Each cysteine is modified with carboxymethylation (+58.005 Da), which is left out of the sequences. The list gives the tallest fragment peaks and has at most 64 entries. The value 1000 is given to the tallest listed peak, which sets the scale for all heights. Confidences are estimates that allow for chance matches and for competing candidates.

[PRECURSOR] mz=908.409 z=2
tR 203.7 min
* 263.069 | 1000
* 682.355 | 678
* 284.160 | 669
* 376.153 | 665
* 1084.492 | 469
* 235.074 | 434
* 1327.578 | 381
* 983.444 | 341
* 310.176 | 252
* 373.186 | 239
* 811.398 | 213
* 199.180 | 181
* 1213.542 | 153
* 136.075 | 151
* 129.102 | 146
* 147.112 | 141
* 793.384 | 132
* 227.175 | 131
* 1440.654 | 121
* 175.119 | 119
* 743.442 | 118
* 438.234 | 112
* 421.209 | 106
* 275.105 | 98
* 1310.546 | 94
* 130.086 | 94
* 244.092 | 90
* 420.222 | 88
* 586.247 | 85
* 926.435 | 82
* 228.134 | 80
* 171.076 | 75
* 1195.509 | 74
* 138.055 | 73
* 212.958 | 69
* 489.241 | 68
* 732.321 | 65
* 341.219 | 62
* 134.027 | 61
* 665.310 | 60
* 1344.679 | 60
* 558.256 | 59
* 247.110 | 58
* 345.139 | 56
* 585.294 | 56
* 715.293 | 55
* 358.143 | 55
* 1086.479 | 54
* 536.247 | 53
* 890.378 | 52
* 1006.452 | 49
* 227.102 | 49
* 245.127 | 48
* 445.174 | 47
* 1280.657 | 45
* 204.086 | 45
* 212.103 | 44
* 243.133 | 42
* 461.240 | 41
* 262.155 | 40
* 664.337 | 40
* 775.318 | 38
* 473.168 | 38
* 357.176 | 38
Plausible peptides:
1) TCLLNETGDEPFQYK 99%
Modified residues: only the fixed ones
Formula: C79H118N18O29S
Matched intensity: 78%
Bonds covered: 11 of 14
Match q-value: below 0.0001
Precursor neutral mass: 1814.803 Da
Residues whose order the peaks leave open: T1-C2, G8-D9, P11-F12
Ions assigned:
* 263.069 | 1000 [b2+]
* 682.355 | 678 [y5+]
* 284.160 | 669 [?]
* 376.153 | 665 [b3+]
* 1084.492 | 469 [y9+]
* 235.074 | 434 [a2+]
* 1327.578 | 381 [y11+]
* 983.444 | 341 [y8+]
* 310.176 | 252 [y2+]
* 373.186 | 239 [int PFQ]
* 811.398 | 213 [y6+]
* 199.180 | 181 [int LL-CO]
* 1213.542 | 153 [y10+]
* 136.075 | 151 [imm(Y)]
* 129.102 | 146 [y1-H2O+]
* 147.112 | 141 [y1+]
* 793.384 | 132 [y6-H2O+]
* 227.175 | 131 [int LL]
* 1440.654 | 121 [y12+]
* 175.119 | 119 [?]
* 743.442 | 118 [?]
* 438.234 | 112 [y3+]
* 421.209 | 106 [y3-NH3+]
* 275.105 | 98 [int CL]
* 1310.546 | 94 [y11-NH3+]
* 130.086 | 94 [y1-NH3+]
* 244.092 | 90 [int NE]
* 420.222 | 88 [y3-H2O+]
* 586.247 | 85 [b5-NH3+]
* 926.435 | 82 [?]
* 228.134 | 80 [int LN]
* 171.076 | 75 [?]
* 1195.509 | 74 [?]
* 138.055 | 73 [?]
* 212.958 | 69 [?]
* 489.241 | 68 [b4+]
* 732.321 | 65 [b6+]
* 341.219 | 62 [int LLN]
* 134.027 | 61 [?]
* 665.310 | 60 [?]
* 1344.679 | 60 [?]
* 558.256 | 59 [?]
* 247.110 | 58 [int CL-CO]
* 345.139 | 56 [int NET]
* 585.294 | 56 [?]
* 715.293 | 55 [b6-NH3+]
* 358.143 | 55 [b3-H2O+]
* 1086.479 | 54 [?]
* 536.247 | 53 [int PFQY]
* 890.378 | 52 [?]
* 1006.452 | 49 [?]
* 227.102 | 49 [int EP]
* 245.127 | 48 [int PF]
* 445.174 | 47 [?]
* 1280.657 | 45 [?]
* 204.086 | 45 [?]
* 212.103 | 44 [?]
* 243.133 | 42 [?]
* 461.240 | 41 [a4+]
* 262.155 | 40 [?]
* 664.337 | 40 [?]
* 775.318 | 38 [?]
* 473.168 | 38 [?]
* 357.176 | 38 [int LNE]

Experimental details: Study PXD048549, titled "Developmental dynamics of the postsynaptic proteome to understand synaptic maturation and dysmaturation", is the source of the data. The study's record names Callithrix jacchus and Mus musculus. Digestion enzyme: trypsin. Precursors were fragmented using HCD; instrument: Q Exactive HF-X.